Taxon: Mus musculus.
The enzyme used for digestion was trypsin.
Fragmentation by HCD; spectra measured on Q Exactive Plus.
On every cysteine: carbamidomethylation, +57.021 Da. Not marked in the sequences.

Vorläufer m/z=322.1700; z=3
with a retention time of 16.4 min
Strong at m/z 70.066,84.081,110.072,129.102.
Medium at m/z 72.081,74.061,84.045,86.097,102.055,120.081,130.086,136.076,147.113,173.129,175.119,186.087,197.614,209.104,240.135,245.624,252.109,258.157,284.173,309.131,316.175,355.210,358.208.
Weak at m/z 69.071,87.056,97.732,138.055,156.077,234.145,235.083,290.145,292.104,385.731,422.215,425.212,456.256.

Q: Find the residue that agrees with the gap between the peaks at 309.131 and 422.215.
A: The step is 113.084; leucine or isoleucine (L/I) has residue mass 113.084 and matches it.

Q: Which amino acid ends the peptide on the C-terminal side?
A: Lysine, written K.

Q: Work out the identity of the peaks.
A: 147.113: y1 +K, 74.061: y1++, 284.173: y2 +H, 355.210: y3 +A, 456.256: y4 +T, 252.109: b2 +NH, 309.131: b3 +G, 422.215: b4 +I, 129.102: y1-H2O, 130.086: y1-NH3, 235.083: b2-NH3, 292.104: b3-NH3, 87.056: a1, 84.081: immonium K-NH3, 86.097: immonium L/I, 110.072: immonium H

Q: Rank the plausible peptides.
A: NHGISTAHK (firm)

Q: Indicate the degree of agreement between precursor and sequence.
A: That is an error of -0.5 ppm, since the calculated m/z is 322.1702.

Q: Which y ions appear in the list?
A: y1, y2, y3 and y4.